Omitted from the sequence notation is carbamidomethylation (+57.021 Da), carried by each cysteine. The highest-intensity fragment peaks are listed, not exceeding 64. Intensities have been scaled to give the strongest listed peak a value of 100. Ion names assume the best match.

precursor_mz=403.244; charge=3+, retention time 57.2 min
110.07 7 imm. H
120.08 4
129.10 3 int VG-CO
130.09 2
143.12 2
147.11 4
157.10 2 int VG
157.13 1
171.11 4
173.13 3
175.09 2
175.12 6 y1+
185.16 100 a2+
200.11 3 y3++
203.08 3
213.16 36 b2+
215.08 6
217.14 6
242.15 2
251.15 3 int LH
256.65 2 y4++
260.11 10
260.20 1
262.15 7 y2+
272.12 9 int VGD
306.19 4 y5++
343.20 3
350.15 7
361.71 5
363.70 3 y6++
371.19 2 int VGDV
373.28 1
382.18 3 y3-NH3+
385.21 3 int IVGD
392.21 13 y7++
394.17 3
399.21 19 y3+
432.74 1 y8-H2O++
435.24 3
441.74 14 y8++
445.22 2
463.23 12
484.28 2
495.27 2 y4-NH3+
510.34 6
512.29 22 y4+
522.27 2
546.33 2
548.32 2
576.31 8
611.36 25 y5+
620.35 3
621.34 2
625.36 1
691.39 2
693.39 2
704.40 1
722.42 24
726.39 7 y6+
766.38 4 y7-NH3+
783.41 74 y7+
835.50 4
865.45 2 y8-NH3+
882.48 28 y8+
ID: IVIVGDVLHSR (confidence 0.99)
Mods: none | Monoisotopic mass: 1206.7085 Da | Protein: Aspartate carbamoyltransferase (pyrB, A0A857DL64) | Location: 159-169 | Measured neutral mass: 1206.710 Da | Stretches of unproven order: I1-V2
Likely interfering peptide: IGAMIPDHLIK (3+), giving y1+ 147.11, b2+ 171.11, b3+ 242.15, y2+ 260.20, y3+ 373.28, y4+ 510.34, y5+ 625.36, y6+ 722.42, y7+ 835.50

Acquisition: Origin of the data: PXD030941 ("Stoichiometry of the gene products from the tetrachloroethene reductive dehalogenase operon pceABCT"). Organism: Dehalobacter restrictus. The proteins underwent trypsin digestion. Instrument: Orbitrap Exploris 480, HCD.